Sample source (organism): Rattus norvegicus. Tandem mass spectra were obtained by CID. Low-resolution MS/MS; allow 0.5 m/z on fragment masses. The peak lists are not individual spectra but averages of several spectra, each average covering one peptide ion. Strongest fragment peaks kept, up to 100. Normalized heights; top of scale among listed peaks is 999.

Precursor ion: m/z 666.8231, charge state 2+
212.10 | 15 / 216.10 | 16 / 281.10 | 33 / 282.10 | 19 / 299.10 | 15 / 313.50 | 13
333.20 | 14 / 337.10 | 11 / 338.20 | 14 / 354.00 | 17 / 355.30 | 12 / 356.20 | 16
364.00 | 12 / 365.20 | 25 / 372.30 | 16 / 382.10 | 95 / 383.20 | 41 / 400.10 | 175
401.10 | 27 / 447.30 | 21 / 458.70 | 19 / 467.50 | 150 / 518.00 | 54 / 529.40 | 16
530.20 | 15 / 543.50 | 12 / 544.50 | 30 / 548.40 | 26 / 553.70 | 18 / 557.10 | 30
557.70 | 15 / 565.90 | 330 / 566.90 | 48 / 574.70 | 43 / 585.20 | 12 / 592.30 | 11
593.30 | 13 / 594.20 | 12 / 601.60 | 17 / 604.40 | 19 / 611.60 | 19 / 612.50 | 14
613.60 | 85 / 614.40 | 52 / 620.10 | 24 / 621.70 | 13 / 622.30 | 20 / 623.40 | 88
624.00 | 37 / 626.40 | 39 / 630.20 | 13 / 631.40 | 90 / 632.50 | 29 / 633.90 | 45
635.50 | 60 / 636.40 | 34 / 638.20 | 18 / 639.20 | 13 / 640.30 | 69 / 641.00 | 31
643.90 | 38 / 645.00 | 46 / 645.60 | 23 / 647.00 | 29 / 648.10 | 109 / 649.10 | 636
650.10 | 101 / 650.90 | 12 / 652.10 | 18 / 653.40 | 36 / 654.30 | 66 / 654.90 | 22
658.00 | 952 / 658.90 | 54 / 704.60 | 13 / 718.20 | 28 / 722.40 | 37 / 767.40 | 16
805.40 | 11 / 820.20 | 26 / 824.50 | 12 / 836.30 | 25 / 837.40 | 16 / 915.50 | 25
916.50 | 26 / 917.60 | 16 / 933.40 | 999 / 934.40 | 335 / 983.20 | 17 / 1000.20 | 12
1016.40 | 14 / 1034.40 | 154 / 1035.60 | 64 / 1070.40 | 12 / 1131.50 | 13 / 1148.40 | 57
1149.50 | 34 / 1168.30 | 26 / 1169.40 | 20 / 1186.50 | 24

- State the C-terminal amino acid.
  K, that is, lysine.

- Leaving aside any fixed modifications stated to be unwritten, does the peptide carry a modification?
  No, none.

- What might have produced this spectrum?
  SPNTPNSSTNSVK, probability 99%

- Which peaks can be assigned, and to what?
  - 281.10: b3-18
- 382.10: b4-18
- 400.10: b4
- 401.10: b4 iso1
- 447.30: y4
- 467.50: y9^2
- 565.90: y11-18^2
- 574.70: y11^2
- 623.40: y12^2
- 658.00: precursor-18^2
- 722.40: y7
- 836.30: y8
- 837.40: y8 iso1
- 933.40: y9
- 934.40: y9 iso1
- 1034.40: y10
- 1035.60: y10 iso1
- 1148.40: y11
- 1149.50: y11 iso1
- 1186.50: b12

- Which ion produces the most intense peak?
  The identity of the m/z 933.40 peak is y9: the last 9 residues (PNSSTNSVK), charge 1+.

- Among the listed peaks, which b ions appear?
  b4 and b12.

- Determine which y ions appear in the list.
  y4, y7, y8, y9, y10, y11 and y12.